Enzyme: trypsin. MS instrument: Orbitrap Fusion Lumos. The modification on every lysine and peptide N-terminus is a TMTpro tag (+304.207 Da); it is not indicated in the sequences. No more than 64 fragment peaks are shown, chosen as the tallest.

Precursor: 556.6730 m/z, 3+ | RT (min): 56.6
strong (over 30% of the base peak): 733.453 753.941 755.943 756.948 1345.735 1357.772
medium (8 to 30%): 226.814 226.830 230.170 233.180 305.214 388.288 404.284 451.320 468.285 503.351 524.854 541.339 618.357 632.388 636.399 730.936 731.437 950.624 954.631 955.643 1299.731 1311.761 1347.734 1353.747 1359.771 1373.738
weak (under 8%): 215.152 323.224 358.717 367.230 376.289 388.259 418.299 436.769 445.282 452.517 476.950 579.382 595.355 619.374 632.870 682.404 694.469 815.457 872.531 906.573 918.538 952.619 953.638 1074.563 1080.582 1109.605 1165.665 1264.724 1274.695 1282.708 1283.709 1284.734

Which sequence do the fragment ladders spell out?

The precursor is at m/z 556.6730, its charge is 3+, and its neutral mass is 1666.997 Da.

Starting from water plus a proton (19.018), the y series reads from the C-terminus:
y1 451.320: +432.302 = K(+304.21)
y2 579.382: +128.062 = Q
y3 636.399: +57.017 = G
y4 733.453: +97.054 = P
y? 1165.665: +432.212 = a gap, left open
y? 1264.724: +99.059 = V
Delta (MH+ - last y): 403.28 = V with the terminal +304.21

b series, N-terminal residue first, counted from a proton (1.007):
b1 404.284: +403.277 = V with the terminal +304.21
b2 503.351: +99.067 = V
b3 632.388: +129.037 = possibly E

From b 632.388, y 733.453 and the neutral mass: 303.17 = a mass that would fit F + R

These singly charged ions give only part of the sequence: VV[gap 129.037][gap 303.17]PGQK.

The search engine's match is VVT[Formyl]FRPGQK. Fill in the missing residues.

129.037 = T[Formyl] (calculated 129.043)
303.17 = FR (calculated 303.170)
Calculated mass 1667.002 Da; observed 1666.997 Da.

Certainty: 90%
Assignments: 451.320 y1; 579.382 y2; 636.399 y3; 733.453 y4; 367.230 y4^2; 445.282 y5^2; 1165.665 y7; 1264.724 y8; 632.870 y8^2; 404.284 b1; 503.351 b2; 632.388 b3; 468.285 b5^2; 619.374 y3-17; 358.717 y4-17^2; 872.531 y5-17; 436.769 y5-17^2; 918.538 b5-17; 376.289 a1; 305.214 intact tag